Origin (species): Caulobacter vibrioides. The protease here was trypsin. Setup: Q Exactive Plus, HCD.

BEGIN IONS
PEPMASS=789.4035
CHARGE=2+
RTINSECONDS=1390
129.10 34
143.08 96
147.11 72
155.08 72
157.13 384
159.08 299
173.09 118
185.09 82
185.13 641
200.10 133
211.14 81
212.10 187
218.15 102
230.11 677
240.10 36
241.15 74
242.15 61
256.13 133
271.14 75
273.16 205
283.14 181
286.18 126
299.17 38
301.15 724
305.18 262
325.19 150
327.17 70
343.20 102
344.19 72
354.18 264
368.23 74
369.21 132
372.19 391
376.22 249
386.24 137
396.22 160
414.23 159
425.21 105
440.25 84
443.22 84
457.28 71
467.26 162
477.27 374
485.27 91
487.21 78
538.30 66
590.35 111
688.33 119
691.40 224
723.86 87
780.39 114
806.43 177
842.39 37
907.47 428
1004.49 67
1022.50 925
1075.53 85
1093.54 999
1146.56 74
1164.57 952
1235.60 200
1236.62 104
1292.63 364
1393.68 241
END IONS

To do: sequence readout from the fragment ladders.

From precursor m/z 789.4035 and charge 2+, the neutral mass comes to 1576.792 Da.

Series: y; read from: C-terminus; start: water plus a proton (19.018):
y1 147.11: +128.09 = K
y2 218.15: +71.04 = A
y3 305.18: +87.03 = S
y4 376.22: +71.04 = A
y5 477.27: +101.05 = T
y6 590.35: +113.08 = L/I
y7 691.40: +101.05 = T
y8 806.43: +115.03 = D
y9 907.47: +101.04 = T
y10 1022.50: +115.03 = D
y11 1093.54: +71.04 = A
y12 1164.57: +71.03 = A
y13 1235.60: +71.03 = A
y14 1292.63: +57.03 = G
y15 1393.68: +101.05 = T
Between the last y ion and the whole peptide (MH+): 184.12 = possibly A + L/I

b series, read from the N-terminus, starting from a proton (1.007):
b2 185.13: +184.12 = possibly A + L/I
b3 286.18: +101.05 = T
b4 343.20: +57.02 = G
b5 414.23: +71.03 = A
b6 485.27: +71.04 = A

So far the sequence reads <gap 184.12>TGAAADTDTLTASAK, with masses in place of the unread parts. Read L as L or I.

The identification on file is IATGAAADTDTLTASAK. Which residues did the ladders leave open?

IA accounts for the 184.12 gap (calc. 184.121).
Calculated mass 1576.794 Da; observed 1576.792 Da.

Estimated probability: 99%
Fragment matches:
  129.10 y1-H2O
  143.08 int AA
  147.11 y1
  155.08 int AT-H2O
  157.13 a2
  159.08 int TG
  173.09 int AT
  185.13 b2
  200.10 int GAA
  212.10 int ATG-H2O
  218.15 y2
  230.11 int ATG
  271.14 int GAAA
  286.18 b3
  301.15 int ATGA
  305.18 y3
  325.19 b4-H2O
  343.20 b4
  376.22 y4
  386.24 a5
  396.22 b5-H2O
  414.23 b5
  457.28 a6
  467.26 b6-H2O
  477.27 y5
  485.27 b6
  538.30 b7-H2O
  590.35 y6
  688.33 y15-H2O(2+)
  691.40 y7
  723.86 y16-H2O(2+)
  780.39 precursor-H2O(2+)
  806.43 y8
  907.47 y9
  1004.49 y10-H2O
  1022.50 y10
  1075.53 y11-H2O
  1093.54 y11
  1146.56 y12-H2O
  1164.57 y12
  1235.60 y13
  1292.63 y14
  1393.68 y15